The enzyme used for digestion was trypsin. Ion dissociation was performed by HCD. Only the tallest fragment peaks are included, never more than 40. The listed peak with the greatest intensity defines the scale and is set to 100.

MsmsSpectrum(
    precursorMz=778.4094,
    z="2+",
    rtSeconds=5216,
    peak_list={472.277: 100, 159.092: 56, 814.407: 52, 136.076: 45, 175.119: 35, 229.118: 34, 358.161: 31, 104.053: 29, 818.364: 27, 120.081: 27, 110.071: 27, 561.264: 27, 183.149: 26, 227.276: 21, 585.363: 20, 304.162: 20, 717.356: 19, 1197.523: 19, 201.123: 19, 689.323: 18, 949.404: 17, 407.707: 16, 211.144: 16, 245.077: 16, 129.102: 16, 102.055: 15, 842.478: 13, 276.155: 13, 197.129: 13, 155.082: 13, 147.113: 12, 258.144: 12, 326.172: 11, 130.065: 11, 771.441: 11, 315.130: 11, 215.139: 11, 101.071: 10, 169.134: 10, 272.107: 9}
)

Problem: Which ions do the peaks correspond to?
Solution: 147.113 is y1 | 276.155 is y2 | 472.277 is y4 | 585.363 is y5 | 771.441 is y6 | 842.478 is y7 | 229.118 is b2 | 358.161 is b3 | 129.102 is y1-18 | 258.144 is y2-18 | 201.123 is a2 | 315.130 is int. DQA | 326.172 is int. PVE | 101.071 is imm Q | 102.055 is imm E | 159.092 is imm W

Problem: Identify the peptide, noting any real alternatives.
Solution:
#1 LDELDQAWLPVEK [strong, 90%]

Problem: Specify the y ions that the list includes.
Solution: y1, y2, y4, y5, y6 and y7.

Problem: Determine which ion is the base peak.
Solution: That's y4 at m/z 472.277, in other words the last 4 residues (PVEK), charge 1+.

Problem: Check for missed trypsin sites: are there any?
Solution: There are none.